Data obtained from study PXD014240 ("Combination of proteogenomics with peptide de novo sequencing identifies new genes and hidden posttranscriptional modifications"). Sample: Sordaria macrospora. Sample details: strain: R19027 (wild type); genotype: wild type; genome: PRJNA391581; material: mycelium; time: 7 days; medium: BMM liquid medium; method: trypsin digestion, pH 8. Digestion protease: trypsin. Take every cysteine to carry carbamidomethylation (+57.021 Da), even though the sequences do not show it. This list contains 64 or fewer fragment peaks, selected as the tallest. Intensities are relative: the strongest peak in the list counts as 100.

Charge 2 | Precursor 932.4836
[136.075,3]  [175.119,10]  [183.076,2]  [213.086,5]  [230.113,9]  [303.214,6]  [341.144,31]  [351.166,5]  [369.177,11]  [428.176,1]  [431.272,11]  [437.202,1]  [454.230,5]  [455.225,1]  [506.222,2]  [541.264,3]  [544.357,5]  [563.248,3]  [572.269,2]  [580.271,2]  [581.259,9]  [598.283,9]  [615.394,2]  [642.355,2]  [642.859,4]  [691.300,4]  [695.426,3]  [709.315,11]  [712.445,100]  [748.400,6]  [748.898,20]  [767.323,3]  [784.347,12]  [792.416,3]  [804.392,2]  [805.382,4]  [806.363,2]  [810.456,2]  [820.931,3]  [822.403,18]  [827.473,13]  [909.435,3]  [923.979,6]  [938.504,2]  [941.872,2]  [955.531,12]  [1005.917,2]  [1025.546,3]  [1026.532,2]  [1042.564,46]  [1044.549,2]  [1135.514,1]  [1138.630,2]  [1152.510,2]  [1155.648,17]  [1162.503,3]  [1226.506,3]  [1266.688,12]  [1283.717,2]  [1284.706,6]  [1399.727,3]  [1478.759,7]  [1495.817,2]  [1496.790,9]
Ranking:
#1 (pyro)-QLGSPDQLSQDPALQKR [0.99]
Modifications: cyclisation to pyroglutamate on the N-terminus
Elemental formula: C79H130N24O28
Precursor mass error: +2.1 ppm
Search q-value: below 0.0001
Taxon: Sordaria macrospora
Observed mass: 1862.953 Da
Annotation:
y1	175.119
y2	303.214
y3	431.272
y4	544.357
y5	615.394
y6	712.445
y7	827.473
y8	955.531
y9	1042.564
y10	1155.648
y11	1283.717
y11^2	642.355
y13^2	748.400
b4	369.177
b6	581.259
b7	709.315
b8	822.403
b9	909.435
b11	1152.510
y6-NH3	695.426
y8-NH3	938.504
y9-NH3	1025.546
y10-NH3	1138.630
y11-NH3	1266.688
y13-NH3	1478.759
b4-H2O	351.166
b6-H2O	563.248
b7-H2O	691.300
b8-H2O	804.392
int. PD	213.086
int. PDQ	341.144
int. SPDQ	428.176
int. PDQL	454.230
int. PDQLS	541.264